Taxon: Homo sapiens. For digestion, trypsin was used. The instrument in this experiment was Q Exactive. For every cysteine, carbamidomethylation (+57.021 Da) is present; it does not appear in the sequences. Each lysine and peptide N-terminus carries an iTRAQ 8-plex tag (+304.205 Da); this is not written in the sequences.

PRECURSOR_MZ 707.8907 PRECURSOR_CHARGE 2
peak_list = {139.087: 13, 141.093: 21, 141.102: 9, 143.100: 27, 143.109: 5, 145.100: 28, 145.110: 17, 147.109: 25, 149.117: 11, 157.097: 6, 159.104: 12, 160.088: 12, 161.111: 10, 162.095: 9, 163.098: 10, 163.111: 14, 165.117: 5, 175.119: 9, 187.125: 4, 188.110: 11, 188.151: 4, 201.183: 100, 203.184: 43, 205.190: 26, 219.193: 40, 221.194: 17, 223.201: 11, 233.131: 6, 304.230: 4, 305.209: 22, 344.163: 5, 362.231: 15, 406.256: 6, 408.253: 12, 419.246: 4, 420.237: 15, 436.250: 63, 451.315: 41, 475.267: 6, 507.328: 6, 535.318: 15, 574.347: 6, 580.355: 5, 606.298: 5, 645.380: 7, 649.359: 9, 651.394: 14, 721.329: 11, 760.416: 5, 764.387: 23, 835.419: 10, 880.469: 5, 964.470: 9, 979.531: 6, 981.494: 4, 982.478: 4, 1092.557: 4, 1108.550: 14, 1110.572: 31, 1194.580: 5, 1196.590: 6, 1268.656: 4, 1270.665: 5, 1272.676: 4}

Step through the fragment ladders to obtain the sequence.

From precursor m/z 707.8907 and charge 2+, the neutral mass comes to 1413.767 Da.

y series, C-terminal residue first, counted from water plus a proton (19.018):
y1 451.315: +432.297 = K(+304.21)
y2 580.355: +129.040 = E
y3 651.394: +71.039 = A
y5 880.469: +229.075 = perhaps D + N (order unknown)
y6 979.531: +99.062 = V
What remains between the final y ion and the whole peptide (MH+)? 435.24 = M with the terminal +304.21

b series from the N-terminal end, starting value H+ (1.007):
b1 436.250: +435.243 = M with the terminal +304.21
b2 535.318: +99.068 = V
b3 649.359: +114.041 = N
b4 764.387: +115.028 = D
b5 835.419: +71.032 = A
b6 964.470: +129.051 = E
The whole peptide (MH+ - H2O) lies 432.29 above the last b ion, matching K(+304.21)

The matching sequence is MVNDAEK, which has a calculated mass of 1413.775 Da.

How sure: very strong
Identified fragments: 451.32 y1, 580.36 y2, 651.39 y3, 880.47 y5, 979.53 y6, 436.25 b1, 535.32 b2, 649.36 b3, 764.39 b4, 835.42 b5, 964.47 b6, 408.25 a1, 507.33 a2, 305.21 intact tag